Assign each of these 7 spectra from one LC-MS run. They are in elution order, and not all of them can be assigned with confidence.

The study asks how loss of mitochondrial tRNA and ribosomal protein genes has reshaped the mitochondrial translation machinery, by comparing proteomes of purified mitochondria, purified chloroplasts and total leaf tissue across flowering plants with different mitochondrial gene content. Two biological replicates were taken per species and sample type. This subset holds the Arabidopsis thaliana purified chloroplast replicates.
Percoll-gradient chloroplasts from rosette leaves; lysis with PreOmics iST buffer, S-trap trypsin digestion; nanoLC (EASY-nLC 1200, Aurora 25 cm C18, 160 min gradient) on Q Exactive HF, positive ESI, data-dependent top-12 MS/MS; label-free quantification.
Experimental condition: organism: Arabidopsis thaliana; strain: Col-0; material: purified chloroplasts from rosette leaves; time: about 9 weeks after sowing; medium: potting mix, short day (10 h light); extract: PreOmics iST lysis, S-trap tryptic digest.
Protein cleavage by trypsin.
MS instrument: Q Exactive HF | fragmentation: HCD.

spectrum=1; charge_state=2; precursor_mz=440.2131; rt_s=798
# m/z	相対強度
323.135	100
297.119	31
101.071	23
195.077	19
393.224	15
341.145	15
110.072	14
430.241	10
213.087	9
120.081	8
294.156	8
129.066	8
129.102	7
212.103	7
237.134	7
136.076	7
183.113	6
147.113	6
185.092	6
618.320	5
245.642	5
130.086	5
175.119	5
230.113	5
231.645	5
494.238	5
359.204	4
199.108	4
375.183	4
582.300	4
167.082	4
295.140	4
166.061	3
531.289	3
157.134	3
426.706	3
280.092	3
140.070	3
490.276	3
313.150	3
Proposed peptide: QEFADAAK
Match confidence: tentative, 55%
Next best: none found
Peak annotations: a1 at 101.071; immonium F at 120.081; y1-H2O at 129.102; y1-NH3 at 130.086; y1 at 147.113; a2 at 230.113

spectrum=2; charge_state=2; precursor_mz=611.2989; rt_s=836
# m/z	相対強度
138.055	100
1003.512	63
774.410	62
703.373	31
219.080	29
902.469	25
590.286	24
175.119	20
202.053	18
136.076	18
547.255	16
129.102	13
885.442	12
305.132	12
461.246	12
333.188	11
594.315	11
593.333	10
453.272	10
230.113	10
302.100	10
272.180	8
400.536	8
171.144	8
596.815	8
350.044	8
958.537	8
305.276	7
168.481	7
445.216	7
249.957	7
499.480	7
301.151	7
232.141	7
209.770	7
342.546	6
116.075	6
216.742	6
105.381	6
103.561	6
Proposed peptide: AM[+15.9949]TQALEQTGR
Match confidence: confident, 99%
Next best: none found
Molecular formula: C48H84N16O19S
Bond coverage: 9 of 10
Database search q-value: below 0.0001
Peak annotations: y1 at 175.119; b2 at 219.080; int(TQ) at 230.113; y2 at 232.141; int(TQA) at 301.151; y3 at 333.188; y4 at 461.246; y5 at 590.286; y6 at 703.373; y7 at 774.410; y8-NH3 at 885.442; y8 at 902.469; y9 at 1003.512

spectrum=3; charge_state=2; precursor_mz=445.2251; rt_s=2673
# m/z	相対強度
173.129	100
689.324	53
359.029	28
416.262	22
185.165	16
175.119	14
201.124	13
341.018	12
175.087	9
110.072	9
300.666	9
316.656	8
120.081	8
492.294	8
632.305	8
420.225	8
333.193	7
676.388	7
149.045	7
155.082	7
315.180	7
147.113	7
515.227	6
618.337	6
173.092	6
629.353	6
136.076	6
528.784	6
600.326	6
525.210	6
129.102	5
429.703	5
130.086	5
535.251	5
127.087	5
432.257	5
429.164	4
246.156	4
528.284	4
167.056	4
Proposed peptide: SLGPDSWK
Match confidence: confident, 99%
Next best: none found
Molecular formula: C40H60N10O13
Bond coverage: 6 of 7
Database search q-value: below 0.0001
Peak annotations: int(GP-CO) at 127.087; y1-H2O at 129.102; y1-NH3 at 130.086; y1 at 147.113; int(GP) at 155.082; a2 at 173.129; b2 at 201.124; y2-H2O at 315.180; y5 2+ at 316.656; y2 at 333.193; y3 at 420.225; y4 at 535.251; y5 at 632.305; y6 at 689.324

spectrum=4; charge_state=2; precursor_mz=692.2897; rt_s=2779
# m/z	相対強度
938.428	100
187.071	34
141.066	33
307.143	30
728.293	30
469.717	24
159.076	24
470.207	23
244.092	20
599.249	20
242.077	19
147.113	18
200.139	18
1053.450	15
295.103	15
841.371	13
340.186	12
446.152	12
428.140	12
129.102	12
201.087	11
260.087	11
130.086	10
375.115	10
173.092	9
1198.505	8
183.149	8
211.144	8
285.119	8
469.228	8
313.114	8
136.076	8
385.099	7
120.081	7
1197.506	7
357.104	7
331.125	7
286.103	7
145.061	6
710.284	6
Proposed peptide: ADGSDPLEEYC[+57.0215]K
Match confidence: confident, 99%
Next best: none found
Molecular formula: C57H86N14O24S
Bond coverage: 10 of 11
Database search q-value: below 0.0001
Peak annotations: y1-H2O at 129.102; y1-NH3 at 130.086; immonium Y at 136.076; int(GS) at 145.061; y1 at 147.113; a2 at 159.076; int(PL-CO) at 183.149; b2 at 187.071; int(PL) at 211.144; int(DGS-H2O) at 242.077; b3 at 244.092; int(DGS) at 260.087; y2 at 307.143; b4-H2O at 313.114; b4 at 331.125; int(PLE) at 340.186; int(DGSD) at 375.115; b5-H2O at 428.140; b5 at 446.152; int(PLEE) at 469.228; y7 2+ at 469.717; y3 at 470.207; y4 at 599.249; y5-H2O at 710.284; y5 at 728.293; y6 at 841.371; y7 at 938.428; y8 at 1053.450; y10 at 1197.506; y10 isotope at 1198.505

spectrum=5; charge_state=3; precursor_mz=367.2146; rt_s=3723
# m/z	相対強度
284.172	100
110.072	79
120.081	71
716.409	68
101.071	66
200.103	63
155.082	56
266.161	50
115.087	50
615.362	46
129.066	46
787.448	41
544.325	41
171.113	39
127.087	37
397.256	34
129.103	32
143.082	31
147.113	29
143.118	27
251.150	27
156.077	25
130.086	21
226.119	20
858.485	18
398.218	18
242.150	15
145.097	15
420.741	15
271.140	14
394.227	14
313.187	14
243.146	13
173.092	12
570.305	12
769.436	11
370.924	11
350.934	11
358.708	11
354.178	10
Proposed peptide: LGAAATAFLHK
Match confidence: confident, 99%
Next best: none found
Molecular formula: C51H82N14O13
Bond coverage: 9 of 10
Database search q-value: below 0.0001
Peak annotations: int(GA-CO) at 101.071; immonium H at 110.072; int(AA-CO) at 115.087; immonium F at 120.081; int(GA) at 129.066; y1-H2O at 129.103; y1-NH3 at 130.086; int(AA) at 143.082; a2 at 143.118; int(AT-CO) at 145.097; y1 at 147.113; int(AT-H2O) at 155.082; b2 at 171.113; int(AT) at 173.092; int(GAA) at 200.103; b3 at 242.150; int(LH) at 251.150; y2-H2O at 266.161; int(GAAA) at 271.140; y2 at 284.172; b4 at 313.187; y6 2+ at 358.708; y7 2+ at 394.227; y3 at 397.256; int(FLH) at 398.218; y8-H2O 2+ at 420.741; y4 at 544.325; y5 at 615.362; y6 at 716.409; y7-H2O at 769.436; y7 at 787.448; y8 at 858.485

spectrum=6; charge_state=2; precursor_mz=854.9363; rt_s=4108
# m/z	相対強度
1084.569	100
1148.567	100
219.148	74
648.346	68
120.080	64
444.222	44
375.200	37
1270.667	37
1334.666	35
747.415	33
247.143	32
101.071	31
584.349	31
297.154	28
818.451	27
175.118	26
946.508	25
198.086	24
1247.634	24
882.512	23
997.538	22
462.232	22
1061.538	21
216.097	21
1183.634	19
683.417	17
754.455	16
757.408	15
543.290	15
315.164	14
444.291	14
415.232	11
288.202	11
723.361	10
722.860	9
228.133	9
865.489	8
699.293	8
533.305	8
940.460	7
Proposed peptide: FVQSVSDQAVGM[+15.9949]GVIR
Match confidence: confident, 99%
Next best: none found
Molecular formula: C73H121N21O24S
Bond coverage: 11 of 15
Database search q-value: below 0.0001
Peak annotations: immonium Q at 101.071; immonium F at 120.080; y1 at 175.118; int(QS-H2O) at 198.086; int(QS) at 216.097; a2 at 219.148; int(VQ) at 228.133; b2 at 247.143; y2 at 288.202; int(VQS-H2O) at 297.154; int(VQS) at 315.164; b3 at 375.200; b4-H2O at 444.222; y4 at 444.291; b4 at 462.232; b5-H2O at 543.290; y6-CH4SO at 584.349; y6 at 648.346; y7-CH4SO at 683.417; y14-H2O 2+ at 722.860; y14-H2O 2+ isotope at 723.361; y7 at 747.415; y8-CH4SO at 754.455; y8 at 818.451; y9-CH4SO at 882.512; y9 at 946.508; y10-CH4SO at 997.538; y11-CH4SO at 1084.569; y11 at 1148.567; y12-CH4SO at 1183.634; y12 at 1247.634; y13-CH4SO at 1270.667; y13 at 1334.666

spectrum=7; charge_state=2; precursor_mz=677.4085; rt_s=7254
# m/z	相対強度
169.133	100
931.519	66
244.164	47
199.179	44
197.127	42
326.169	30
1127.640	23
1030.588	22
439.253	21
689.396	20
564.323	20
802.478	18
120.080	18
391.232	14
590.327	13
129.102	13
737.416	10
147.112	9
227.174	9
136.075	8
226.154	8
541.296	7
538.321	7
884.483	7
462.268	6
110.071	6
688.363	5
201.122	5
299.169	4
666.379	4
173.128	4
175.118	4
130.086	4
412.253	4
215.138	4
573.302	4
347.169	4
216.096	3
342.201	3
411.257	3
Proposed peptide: LIPVELVQAFPK
Match confidence: confident, 99%
Next best: none found
Molecular formula: C66H108N14O16
Bond coverage: 10 of 11
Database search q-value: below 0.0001
Peak annotations: immonium F at 120.080; y1-H2O at 129.102; y1-NH3 at 130.086; y1 at 147.112; int(PV-CO) at 169.133; int(PV) at 197.127; a2 at 199.179; y2-H2O at 226.154; b2 at 227.174; y2 at 244.164; int(VQA) at 299.169; int(PVE) at 326.169; int(VEL) at 342.201; int(QAF) at 347.169; y3 at 391.232; int(LVQA) at 412.253; int(IPVE) at 439.253; y4 at 462.268; int(PVELV) at 538.321; y10 2+ at 564.323; y5-NH3 at 573.302; y5 at 590.327; int(PVELVQ) at 666.379; y6 at 689.396; y7 at 802.478; y8 at 931.519; y9 at 1030.588; y10 at 1127.640